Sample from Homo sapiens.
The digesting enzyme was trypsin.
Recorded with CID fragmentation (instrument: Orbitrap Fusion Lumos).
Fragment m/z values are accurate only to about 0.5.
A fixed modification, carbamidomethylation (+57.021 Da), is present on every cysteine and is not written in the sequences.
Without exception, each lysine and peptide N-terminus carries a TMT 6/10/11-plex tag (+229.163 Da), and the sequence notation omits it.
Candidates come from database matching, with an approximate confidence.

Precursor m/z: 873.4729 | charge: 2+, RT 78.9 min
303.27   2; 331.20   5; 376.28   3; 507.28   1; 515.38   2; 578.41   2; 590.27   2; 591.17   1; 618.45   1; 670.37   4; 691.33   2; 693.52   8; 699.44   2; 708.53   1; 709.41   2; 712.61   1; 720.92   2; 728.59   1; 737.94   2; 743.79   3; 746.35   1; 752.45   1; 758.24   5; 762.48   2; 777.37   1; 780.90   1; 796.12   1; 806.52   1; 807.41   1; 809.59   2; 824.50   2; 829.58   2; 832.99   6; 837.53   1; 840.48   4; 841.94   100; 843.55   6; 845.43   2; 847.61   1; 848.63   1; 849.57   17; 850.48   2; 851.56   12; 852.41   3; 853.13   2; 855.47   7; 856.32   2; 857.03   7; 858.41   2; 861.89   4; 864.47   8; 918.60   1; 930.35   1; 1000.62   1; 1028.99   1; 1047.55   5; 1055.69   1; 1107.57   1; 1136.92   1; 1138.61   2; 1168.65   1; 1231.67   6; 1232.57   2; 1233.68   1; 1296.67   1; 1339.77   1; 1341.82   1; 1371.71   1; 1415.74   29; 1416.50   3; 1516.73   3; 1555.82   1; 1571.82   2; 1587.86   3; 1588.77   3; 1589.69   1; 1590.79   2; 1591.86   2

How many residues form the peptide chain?
Number of residues: 14.

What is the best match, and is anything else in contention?
TPSPSPSTALQQFR
Certainty: secure, 99%
Runners-up: none

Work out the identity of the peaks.
691.33: y5; 762.48: y6; 1047.55: y9; 1231.67: y11; 1415.74: y13; 331.20: b1; 855.47: a7; 864.47: precursor-H2O++; 1232.57: y11 13C